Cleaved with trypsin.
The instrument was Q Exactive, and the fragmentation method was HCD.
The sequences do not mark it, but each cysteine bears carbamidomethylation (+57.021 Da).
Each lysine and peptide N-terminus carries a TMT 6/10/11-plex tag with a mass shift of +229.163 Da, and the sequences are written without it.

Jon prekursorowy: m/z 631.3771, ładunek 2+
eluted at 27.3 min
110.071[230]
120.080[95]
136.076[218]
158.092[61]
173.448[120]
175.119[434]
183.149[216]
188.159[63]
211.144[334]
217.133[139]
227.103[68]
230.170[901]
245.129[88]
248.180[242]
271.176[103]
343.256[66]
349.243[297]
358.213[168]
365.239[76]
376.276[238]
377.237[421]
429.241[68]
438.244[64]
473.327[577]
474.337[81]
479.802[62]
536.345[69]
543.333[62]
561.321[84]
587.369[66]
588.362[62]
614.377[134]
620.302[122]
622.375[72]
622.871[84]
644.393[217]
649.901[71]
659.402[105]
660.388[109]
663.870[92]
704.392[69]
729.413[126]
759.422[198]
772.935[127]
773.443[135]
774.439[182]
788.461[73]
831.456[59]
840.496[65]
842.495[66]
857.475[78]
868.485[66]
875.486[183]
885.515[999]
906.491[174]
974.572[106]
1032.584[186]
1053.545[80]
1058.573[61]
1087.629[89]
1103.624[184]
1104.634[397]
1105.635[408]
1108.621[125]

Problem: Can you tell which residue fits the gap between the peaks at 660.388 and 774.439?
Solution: Gap 114.051: asparagine (N), residue mass 114.043.

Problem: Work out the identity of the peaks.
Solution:
175.119	y1
788.461	y7
885.515	y8
377.237	b1
561.321	b3
660.388	b4
774.439	b5
875.486	b6
1087.629	b8
158.092	y1-17
271.176	y2-17
868.485	y8-17
857.475	b6-18
349.243	a1
622.375	precursor-18^2+
622.871	precursor-17^2+
120.080	immonium F
230.170	cleaved tag

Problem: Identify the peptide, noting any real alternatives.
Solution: FPSVNTVLR
Confidence: near certain

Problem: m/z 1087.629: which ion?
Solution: The peak at m/z 1087.629 belongs to b8, i.e. the first 8 residues (FPSVNTVL), charge 1+.